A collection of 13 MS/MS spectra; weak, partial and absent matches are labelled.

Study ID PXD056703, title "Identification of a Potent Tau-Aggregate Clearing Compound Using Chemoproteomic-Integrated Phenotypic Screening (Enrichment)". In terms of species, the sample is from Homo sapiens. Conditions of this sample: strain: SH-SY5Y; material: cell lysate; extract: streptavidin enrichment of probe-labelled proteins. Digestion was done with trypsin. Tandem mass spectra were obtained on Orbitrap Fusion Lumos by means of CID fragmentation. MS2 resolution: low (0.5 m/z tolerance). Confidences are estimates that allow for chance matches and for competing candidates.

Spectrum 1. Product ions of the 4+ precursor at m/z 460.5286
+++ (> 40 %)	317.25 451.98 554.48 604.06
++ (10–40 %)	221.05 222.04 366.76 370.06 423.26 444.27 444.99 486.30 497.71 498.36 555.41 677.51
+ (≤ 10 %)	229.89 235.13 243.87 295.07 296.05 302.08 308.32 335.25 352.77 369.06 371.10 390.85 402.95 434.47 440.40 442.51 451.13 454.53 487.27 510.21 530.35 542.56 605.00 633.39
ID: K[+229.1629]QM[+15.9949]VIDVLHPGK[+229.1629]
Assignment confidence: probable
Chemical formula: C77[13C]8H145N19[15N]2O21S
Cleavages seen: 5 of 11
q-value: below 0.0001
Order not fixed by the main ion series: K1-Q2, V7-K12
Interpreted peaks:
- 317.25: b3²⁺
- 366.76: b4²⁺
- 370.06: y8³⁺
- 423.26: b5²⁺
- 440.40: y6²⁺
- 451.98: y10³⁺
- 486.30: b2
- 487.27: b2 13C
- 497.71: y7²⁺
- 554.48: y8²⁺
- 604.06: y9²⁺
- 633.39: b3
- 677.51: y10²⁺

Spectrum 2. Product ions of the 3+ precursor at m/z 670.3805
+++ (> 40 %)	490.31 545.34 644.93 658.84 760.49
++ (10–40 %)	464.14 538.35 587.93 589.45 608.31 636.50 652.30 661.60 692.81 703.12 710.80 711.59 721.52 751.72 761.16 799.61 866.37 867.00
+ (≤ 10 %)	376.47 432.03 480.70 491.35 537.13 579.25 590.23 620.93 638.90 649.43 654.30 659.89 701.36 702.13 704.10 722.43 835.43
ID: IFSFLLNTLQENVNK[+229.1629]
Assignment confidence: secure
Chemical formula: C90[13C]4H150N21[15N]O26
Cleavages seen: 8 of 14
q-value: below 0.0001
Order not fixed by the main ion series: I1-L5, T8-L9, Q10-E11
Interpreted peaks:
- 376.47: y1
- 480.70: y6²⁺
- 490.31: y2
- 491.35: y2 13C
- 587.93: y8²⁺
- 589.45: y3 or b10²⁺
- 608.31: b5
- 644.93: y9²⁺
- 654.30: b11²⁺
- 701.36: y10²⁺
- 710.80: b12²⁺
- 721.52: b6
- 722.43: b6 13C
- 760.49: b13²⁺
- 835.43: b7

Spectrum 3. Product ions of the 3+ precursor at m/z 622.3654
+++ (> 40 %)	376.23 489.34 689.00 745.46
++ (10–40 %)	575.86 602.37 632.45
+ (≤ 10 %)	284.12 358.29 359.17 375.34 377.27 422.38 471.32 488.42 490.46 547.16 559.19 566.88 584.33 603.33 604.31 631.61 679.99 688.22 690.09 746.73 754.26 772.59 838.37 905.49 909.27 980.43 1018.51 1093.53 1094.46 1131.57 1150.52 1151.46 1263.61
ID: [+229.1629]-ESLC[+47.9847]QAALGLILK[+229.1629]
Assignment confidence: probable
Chemical formula: C76[13C]8H147N17[15N]2O25S
Cleavages seen: 9 of 12
Order not fixed by the main ion series: S2-L3, C4-Q5
Interpreted peaks:
- 359.17: b1
- 376.23: y1
- 377.27: y1 13C
- 471.32: y2-H2O
- 489.34: y2
- 490.46: y2 13C
- 547.16: b8²⁺
- 559.19: b3
- 575.86: b9²⁺
- 584.33: y3-H2O
- 602.37: y3
- 603.33: y3 13C
- 632.45: b10²⁺
- 679.99: b11-H2O²⁺
- 689.00: b11²⁺
- 745.46: b12²⁺
- 772.59: y5
- 838.37: b5
- 980.43: b7
- 1093.53: b8
- 1094.46: b8 13C
- 1150.52: b9
- 1151.46: b9 13C
- 1263.61: b10

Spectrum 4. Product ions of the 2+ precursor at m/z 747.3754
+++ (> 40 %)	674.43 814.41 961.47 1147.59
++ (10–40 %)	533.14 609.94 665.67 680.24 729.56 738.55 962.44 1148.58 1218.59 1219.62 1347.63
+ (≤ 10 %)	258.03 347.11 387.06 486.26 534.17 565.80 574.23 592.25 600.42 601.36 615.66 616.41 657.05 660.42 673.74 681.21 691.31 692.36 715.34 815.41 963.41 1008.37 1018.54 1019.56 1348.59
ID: K[+229.1629]QNDVFGEAEQ
Assignment confidence: secure
Chemical formula: C61[13C]4H101N16[15N]O23
Cleavages seen: 9 of 10
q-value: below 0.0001
Order not fixed by the main ion series: K1-Q2
Interpreted peaks:
- 258.03: y2-H2O
- 347.11: y3
- 486.26: b2
- 533.14: y5
- 534.17: y5 13C
- 574.23: b8²⁺
- 600.42: b3
- 609.94: b9²⁺
- 674.43: b10²⁺
- 680.24: y6
- 681.21: y6 13C
- 715.34: b4
- 738.55: parent-H2O²⁺
- 814.41: b5
- 815.41: b5 13C
- 961.47: b6
- 962.44: b6 13C
- 1008.37: y9
- 1018.54: b7
- 1019.56: b7 13C
- 1147.59: b8
- 1148.58: b8 13C
- 1218.59: b9
- 1219.62: b9 13C
- 1347.63: b10
- 1348.59: b10 13C

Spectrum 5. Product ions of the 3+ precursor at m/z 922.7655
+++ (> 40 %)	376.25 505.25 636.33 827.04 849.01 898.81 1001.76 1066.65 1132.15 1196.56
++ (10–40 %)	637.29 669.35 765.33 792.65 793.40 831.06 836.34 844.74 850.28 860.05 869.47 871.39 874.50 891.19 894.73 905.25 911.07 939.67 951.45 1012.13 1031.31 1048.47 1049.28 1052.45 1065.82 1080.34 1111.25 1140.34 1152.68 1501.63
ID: NTGDADQWC[+57.0215]PLLETLTDAEMEK[+229.1629]
Assignment confidence: probable
Chemical formula: C114[13C]4H185N28[15N]O43S2
Cleavages seen: 8 of 21
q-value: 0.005
Order not fixed by the main ion series: N1-C9, P10-L15
Interpreted peaks:
- 376.25: y1
- 505.25: y2
- 636.33: y3
- 637.29: y3 13C
- 765.33: y4
- 836.34: y5
- 849.01: b15-H2O²⁺
- 860.05: y13²⁺
- 951.45: y6
- 1001.76: b18²⁺
- 1031.31: b9-NH3
- 1048.47: b9
- 1052.45: y7
- 1065.82: b19²⁺

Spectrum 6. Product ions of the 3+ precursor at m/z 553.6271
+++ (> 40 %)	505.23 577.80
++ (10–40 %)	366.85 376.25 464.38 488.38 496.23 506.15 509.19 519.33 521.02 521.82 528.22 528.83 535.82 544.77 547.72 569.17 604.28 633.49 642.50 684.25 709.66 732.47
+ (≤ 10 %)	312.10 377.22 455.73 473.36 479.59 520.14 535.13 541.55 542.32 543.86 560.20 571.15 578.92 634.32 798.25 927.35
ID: RGGDGQINEQVEK[+229.1629]
Assignment confidence: secure
Chemical formula: C65[13C]4H116N21[15N]O25
Cleavages seen: 7 of 12
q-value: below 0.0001
Order not fixed by the main ion series: R1-Q6
Interpreted peaks:
- 366.85: y4²⁺
- 376.25: y1
- 377.22: y1 13C
- 464.38: b9²⁺
- 488.38: y6²⁺
- 505.23: y2
- 506.15: y2 13C
- 519.33: b10-H2O²⁺
- 528.22: b10²⁺
- 544.77: y7²⁺
- 547.72: parent-H2O³⁺
- 569.17: b11-H2O²⁺ or b11-NH3²⁺
- 571.15: b6
- 577.80: b11²⁺
- 604.28: y3
- 642.50: b12²⁺
- 684.25: b7
- 732.47: y4
- 798.25: b8
- 927.35: b9

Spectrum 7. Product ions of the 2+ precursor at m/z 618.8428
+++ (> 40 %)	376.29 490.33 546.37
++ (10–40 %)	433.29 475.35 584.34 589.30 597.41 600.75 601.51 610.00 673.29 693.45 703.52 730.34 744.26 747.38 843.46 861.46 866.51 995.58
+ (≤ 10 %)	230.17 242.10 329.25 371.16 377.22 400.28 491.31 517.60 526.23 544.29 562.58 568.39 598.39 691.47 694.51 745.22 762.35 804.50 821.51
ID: LQEYNVGGK[+229.1629]
Assignment confidence: secure
Chemical formula: C52[13C]4H90N13[15N]O17
Cleavages seen: 8 of 8
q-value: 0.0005
Order not fixed by the main ion series: none
Interpreted peaks:
- 242.10: b2
- 371.16: b3
- 376.29: y1
- 377.22: y1 13C
- 433.29: y2
- 490.33: y3
- 491.31: y3 13C
- 562.58: y8²⁺
- 589.30: y4
- 610.00: parent-H2O²⁺
- 703.52: y5
- 730.34: b6-NH3
- 747.38: b6
- 804.50: b7
- 843.46: b8-H2O
- 861.46: b8
- 866.51: y6
- 995.58: y7

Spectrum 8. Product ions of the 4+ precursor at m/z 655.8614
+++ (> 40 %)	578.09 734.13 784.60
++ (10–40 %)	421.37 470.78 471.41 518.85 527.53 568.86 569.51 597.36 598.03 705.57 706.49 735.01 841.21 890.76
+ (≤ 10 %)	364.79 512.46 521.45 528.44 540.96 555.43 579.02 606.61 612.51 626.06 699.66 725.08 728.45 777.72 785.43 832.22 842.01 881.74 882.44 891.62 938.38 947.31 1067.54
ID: K[+229.1629]GDVVIVLTGWRPGSGFTNTMR
Assignment confidence: favoured
Alternatives: [+229.1629]-KGDVVIVLTGWRPGSGFTNTMR [outside chance]
Interpreted peaks, assuming the first:
- 364.79: b5²⁺
- 421.37: b6²⁺
- 470.78: b7²⁺ or y12³⁺
- 521.45: y4
- 527.53: b8²⁺
- 578.09: b9²⁺
- 606.61: b10²⁺
- 699.66: b11²⁺
- 705.57: y12²⁺
- 728.45: b5
- 734.13: y13²⁺
- 777.72: b12²⁺
- 784.60: y14²⁺
- 841.21: y15²⁺
- 890.76: y16²⁺
- 947.31: y17²⁺
- 1067.54: y10

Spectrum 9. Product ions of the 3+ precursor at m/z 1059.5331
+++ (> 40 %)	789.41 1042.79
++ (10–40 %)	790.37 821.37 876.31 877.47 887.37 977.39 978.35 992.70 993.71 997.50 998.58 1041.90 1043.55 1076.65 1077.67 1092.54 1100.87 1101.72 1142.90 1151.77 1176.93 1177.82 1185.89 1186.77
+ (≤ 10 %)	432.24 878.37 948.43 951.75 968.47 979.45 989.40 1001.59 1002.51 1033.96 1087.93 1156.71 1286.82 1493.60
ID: [+229.1629]-GQPLC[+57.0215]VLSAMK[+226.0776]METVVTSPMEGTVR
Assignment confidence: uncertain
Interpreted peaks:
- 432.24: y4
- 789.41: y7
- 790.37: y7 13C
- 821.37: b11²⁺
- 876.31: y8
- 977.39: y9
- 978.35: y9 13C
- 992.70: b14-H2O²⁺
- 997.50: b7
- 1001.59: b14²⁺
- 1041.90: b15-H2O²⁺
- 1076.65: y10
- 1077.67: y10 13C
- 1100.87: b16²⁺
- 1185.89: b18-H2O²⁺ or b18-NH3²⁺
- 1286.82: b10

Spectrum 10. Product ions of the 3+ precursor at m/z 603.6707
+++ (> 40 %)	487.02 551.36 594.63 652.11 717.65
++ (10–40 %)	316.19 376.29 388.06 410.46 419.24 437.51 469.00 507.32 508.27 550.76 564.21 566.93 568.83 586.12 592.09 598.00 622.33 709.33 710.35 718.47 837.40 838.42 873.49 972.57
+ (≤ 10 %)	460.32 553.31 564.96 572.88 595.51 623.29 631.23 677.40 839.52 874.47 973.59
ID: K[+229.1629]FGDPVVQSDMK[+229.1629]
Assignment confidence: favoured
Alternatives: [+229.1629]-KFGDPVVQSDMK[+229.1629] [outside chance]
Interpreted peaks, assuming the first:
- 376.29: y1
- 419.24: y5²⁺
- 437.51: b6²⁺
- 469.00: y6²⁺
- 487.02: b7²⁺
- 507.32: y2
- 508.27: y2 13C
- 550.76: b8²⁺
- 566.93: y8²⁺
- 594.63: b9²⁺
- 598.00: parent-H2O³⁺
- 622.33: y3
- 623.29: y3 13C
- 652.11: b10²⁺
- 677.40: b4
- 709.33: y4
- 710.35: y4 13C
- 717.65: b11²⁺
- 837.40: y5
- 838.42: y5 13C
- 873.49: b6
- 972.57: b7
- 973.59: b7 13C

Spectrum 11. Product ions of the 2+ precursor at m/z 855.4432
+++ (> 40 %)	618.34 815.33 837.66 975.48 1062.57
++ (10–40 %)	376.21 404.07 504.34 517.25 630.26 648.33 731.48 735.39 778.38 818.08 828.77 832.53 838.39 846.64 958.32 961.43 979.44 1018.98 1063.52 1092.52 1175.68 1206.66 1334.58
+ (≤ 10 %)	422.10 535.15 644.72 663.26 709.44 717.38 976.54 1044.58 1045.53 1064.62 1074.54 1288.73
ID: EYELLSDELNQK[+229.1629]
Assignment confidence: secure
Chemical formula: C72[13C]4H121N16[15N]O27
Cleavages seen: 9 of 11
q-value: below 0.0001
Order not fixed by the main ion series: E1-Y2, D7-E8
Interpreted peaks:
- 376.21: y1
- 404.07: b3-H2O
- 422.10: b3
- 504.34: y2
- 517.25: b4-H2O
- 535.15: b4
- 618.34: y3
- 630.26: b5-H2O
- 648.33: b5
- 709.44: y10²⁺
- 717.38: b6-H2O
- 731.48: y4
- 735.39: b6
- 846.64: parent-H2O²⁺
- 961.43: b8-H2O
- 975.48: y6
- 976.54: y6 13C
- 979.44: b8
- 1044.58: y7-H2O
- 1062.57: y7
- 1063.52: y7 13C
- 1074.54: b9-H2O
- 1092.52: b9
- 1175.68: y8
- 1206.66: b10
- 1288.73: y9
- 1334.58: b11

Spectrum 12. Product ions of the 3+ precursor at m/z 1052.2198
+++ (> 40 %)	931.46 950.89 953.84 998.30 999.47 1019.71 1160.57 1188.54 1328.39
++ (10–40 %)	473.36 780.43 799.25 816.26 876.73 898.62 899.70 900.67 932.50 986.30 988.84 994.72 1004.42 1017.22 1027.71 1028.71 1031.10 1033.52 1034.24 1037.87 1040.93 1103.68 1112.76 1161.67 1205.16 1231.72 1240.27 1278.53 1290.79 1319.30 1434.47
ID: K[+229.1629]PTETQELVQQVLSLATQDSDNPDLR
Assignment confidence: favoured
Interpreted peaks:
- 799.25: y7-NH3
- 816.26: y7
- 931.46: y8
- 932.50: y8 13C
- 950.89: y17²⁺
- 998.30: b16²⁺
- 1103.68: b18-H2O²⁺
- 1160.57: y10
- 1161.67: y10 13C
- 1231.72: y11
- 1319.30: b22-H2O²⁺
- 1328.39: b22²⁺
- 1434.47: b24²⁺

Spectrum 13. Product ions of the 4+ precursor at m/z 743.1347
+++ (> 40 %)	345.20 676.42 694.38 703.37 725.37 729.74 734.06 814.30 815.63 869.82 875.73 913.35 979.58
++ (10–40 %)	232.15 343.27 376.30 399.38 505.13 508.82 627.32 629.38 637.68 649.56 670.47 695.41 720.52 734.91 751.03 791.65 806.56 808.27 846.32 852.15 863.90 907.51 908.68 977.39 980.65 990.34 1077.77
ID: [+229.1629]-VVAQSTNSEEIIEGEYNTVM[+15.9949]LAIGR isolated at M+1
Assignment confidence: probable
Chemical formula: C124[13C]4H211N32[15N]O45S
Cleavages seen: 9 of 24
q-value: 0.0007
Order not fixed by the main ion series: V1-Q4, S5-T6, N7-S8, E9-I11, G14-V19, M20-A22, G24-R25
Interpreted peaks:
- 232.15: y2
- 345.20: y3
- 399.38: y4-NH3 or b6-H2O²⁺
- 508.82: b8²⁺
- 627.32: b4
- 670.47: y12²⁺
- 676.42: y6
- 751.03: b12²⁺
- 791.65: y14²⁺
- 806.56: b13-H2O²⁺
- 815.63: b13²⁺ or b6
- 977.39: y17²⁺
- 990.34: b16²⁺ or y9
- 1077.77: y19²⁺